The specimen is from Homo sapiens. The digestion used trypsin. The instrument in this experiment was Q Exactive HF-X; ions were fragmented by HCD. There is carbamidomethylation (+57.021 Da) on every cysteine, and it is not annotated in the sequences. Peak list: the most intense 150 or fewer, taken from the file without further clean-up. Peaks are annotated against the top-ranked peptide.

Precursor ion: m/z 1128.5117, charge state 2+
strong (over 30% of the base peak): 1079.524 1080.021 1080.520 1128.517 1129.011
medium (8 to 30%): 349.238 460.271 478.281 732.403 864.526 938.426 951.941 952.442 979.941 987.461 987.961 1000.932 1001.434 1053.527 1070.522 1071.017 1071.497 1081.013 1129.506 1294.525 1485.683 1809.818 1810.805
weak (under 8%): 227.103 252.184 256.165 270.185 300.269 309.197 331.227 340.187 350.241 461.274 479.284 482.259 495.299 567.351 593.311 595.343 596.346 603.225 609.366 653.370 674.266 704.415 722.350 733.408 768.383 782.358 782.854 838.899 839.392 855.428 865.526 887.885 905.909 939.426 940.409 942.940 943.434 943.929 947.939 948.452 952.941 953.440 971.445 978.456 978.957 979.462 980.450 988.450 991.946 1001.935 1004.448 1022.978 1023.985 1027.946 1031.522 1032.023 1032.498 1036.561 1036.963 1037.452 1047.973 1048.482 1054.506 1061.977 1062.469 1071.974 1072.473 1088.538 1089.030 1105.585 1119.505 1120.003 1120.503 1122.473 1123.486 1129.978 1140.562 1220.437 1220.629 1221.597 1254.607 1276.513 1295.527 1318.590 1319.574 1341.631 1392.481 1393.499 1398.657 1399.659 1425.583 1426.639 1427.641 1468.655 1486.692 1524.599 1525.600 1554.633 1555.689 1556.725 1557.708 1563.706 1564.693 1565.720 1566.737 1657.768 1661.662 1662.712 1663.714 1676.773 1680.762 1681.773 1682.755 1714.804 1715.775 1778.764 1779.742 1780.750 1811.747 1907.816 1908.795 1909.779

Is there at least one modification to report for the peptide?
Yes; a SILAC label on K8, phosphorylation on S11 and a SILAC label on K20.

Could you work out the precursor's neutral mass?
The m/z less the proton mass (1.00728), all multiplied by 2, is 2255.009 Da.

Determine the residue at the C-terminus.
Lysine, i.e. K.

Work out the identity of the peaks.
- y2 +TK(+4.03), 252.184
- y3 +P, 349.238
- y4 +E, 478.281
- y5 +D, 593.311
- y6 +E, 722.350
- y8 +SE, 938.426
- y10 +S(+79.97)D, 1220.437
- y12 +GD, 1392.481
- y13 +K(+4.03), 1524.599
- y14 +H, 1661.662
- y15²⁺ +L, 887.885
- y17²⁺ +PE, 1000.932
- y19²⁺ +AA, 1071.974
- b3 +IAA, 256.165
- b5 +PE, 482.259
- b6 +L, 595.343
- b7 +H, 732.403
- b8 +K(+4.03), 864.526
- b10 +GD, 1036.561
- b12 +S(+79.97)D, 1318.590
- b15 +SEE, 1663.714
- b16 +D, 1778.764
- b17 +E, 1907.816
- y3-H2O, 331.227
- y4-H2O, 460.271
- y10-H3PO4, 1122.473
- y12-H3PO4, 1294.525
- y13-H3PO4, 1426.639
- y14-H3PO4, 1563.706
- y14-H3PO4²⁺, 782.358
- y15-H3PO4, 1676.773
- y15-H3PO4²⁺, 838.899
- y17-H3PO4²⁺, 951.941
- y17-H2O²⁺, 991.946
- y18-H3PO4²⁺, 987.461
- y18-NH3²⁺, 1027.946
- y19-H3PO4²⁺, 1022.978
- b11-H3PO4, 1105.585
- b12-H3PO4, 1220.629
- b15-H3PO4, 1565.720
- b16-H3PO4, 1680.762
- b17-H3PO4, 1809.818
- b19-H3PO4²⁺, 1004.448
- a6, 567.351
- precursor-H3PO4²⁺, 1079.524
- precursor-H2O²⁺, 1119.505
- precursor²⁺, 1128.517
- PE internal, 227.103
- HK(+4.03) internal, 270.185
- PEL internal, 340.187
- PELHK(+4.03) internal, 609.366
- y3 iso1, 350.241
- y4-H2O iso1, 461.274
- y4 iso1, 479.284
- b6 iso1, 596.346
- b7 iso1, 733.408
- y14-H3PO4²⁺ iso1, 782.854
- b8 iso1, 865.526
- y8 iso1, 939.426
- y17-H3PO4²⁺ iso1, 952.442
- y17-H3PO4²⁺ iso2, 952.941
- y17-H3PO4²⁺ iso3, 953.440
- y18-H3PO4²⁺ iso1, 987.961
- y17²⁺ iso1, 1001.434
- y17²⁺ iso2, 1001.935
- y19²⁺ iso1, 1072.473
- precursor-H3PO4²⁺ iso1, 1080.021
- precursor-H3PO4²⁺ iso2, 1080.520
- precursor-H3PO4²⁺ iso3, 1081.013
- precursor-H2O²⁺ iso1, 1120.003
- precursor-H2O²⁺ iso2, 1120.503
- y10-H3PO4 iso1, 1123.486
- precursor²⁺ iso1, 1129.011
- precursor²⁺ iso2, 1129.506
- y12-H3PO4 iso1, 1295.527
- y13-H3PO4 iso1, 1427.641
- y13 iso1, 1525.600
- b15-H3PO4 iso1, 1566.737
- b16-H3PO4 iso1, 1681.773

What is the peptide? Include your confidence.
1. IAAPELHK(+4.03)GDS(+79.97)DSEEDEPTK(+4.03), probability 0.99

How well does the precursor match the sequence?
Calculated m/z: 1128.5114; error: +0.3 ppm.

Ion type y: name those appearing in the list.
y2, y3, y4, y5, y6, y8, y10, y12, y13, y14, y15, y17 and y19.

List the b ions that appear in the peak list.
b3, b5, b6, b7, b8, b10, b12, b15, b16 and b17.